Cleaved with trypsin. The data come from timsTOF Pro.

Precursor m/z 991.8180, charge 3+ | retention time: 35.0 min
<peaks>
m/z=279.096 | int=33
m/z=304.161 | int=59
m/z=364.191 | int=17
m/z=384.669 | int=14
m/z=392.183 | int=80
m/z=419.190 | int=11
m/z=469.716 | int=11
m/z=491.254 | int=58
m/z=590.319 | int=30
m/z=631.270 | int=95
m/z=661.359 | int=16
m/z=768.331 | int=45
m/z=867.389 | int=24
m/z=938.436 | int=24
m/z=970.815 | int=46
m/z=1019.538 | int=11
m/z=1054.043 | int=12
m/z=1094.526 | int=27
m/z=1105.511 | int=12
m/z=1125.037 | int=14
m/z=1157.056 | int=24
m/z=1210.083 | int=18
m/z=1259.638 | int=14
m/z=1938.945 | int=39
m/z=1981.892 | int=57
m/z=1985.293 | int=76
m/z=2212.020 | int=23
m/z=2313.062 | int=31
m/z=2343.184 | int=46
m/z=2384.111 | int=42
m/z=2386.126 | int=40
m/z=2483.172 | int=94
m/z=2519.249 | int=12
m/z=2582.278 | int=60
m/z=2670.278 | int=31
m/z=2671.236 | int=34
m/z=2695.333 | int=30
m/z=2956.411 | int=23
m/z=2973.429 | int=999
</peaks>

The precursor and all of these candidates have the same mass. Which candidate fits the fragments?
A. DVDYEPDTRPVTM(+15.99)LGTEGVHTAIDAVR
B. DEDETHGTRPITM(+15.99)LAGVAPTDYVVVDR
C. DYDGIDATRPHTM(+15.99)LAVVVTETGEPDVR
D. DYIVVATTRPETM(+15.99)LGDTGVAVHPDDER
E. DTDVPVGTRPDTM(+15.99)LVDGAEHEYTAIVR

Choose D, DYIVVATTRPETM(+15.99)LGDTGVAVHPDDER.

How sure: high, 99%
Fragment matches: 304.161 y2; 419.190 y3; 631.270 y5; 768.331 y6; 384.669 y6^2; 867.389 y7; 938.436 y8; 469.716 y8^2; 1094.526 y10; 2212.020 y20; 2313.062 y21; 1157.056 y21^2; 2384.111 y22; 2483.172 y23; 2582.278 y24; 2695.333 y25; 279.096 b2; 392.183 b3; 491.254 b4; 590.319 b5; 661.359 b6; 1019.538 b9; 1054.043 b20^2; 2343.184 b22; 2670.278 b25; 364.191 a3; 2973.429 parent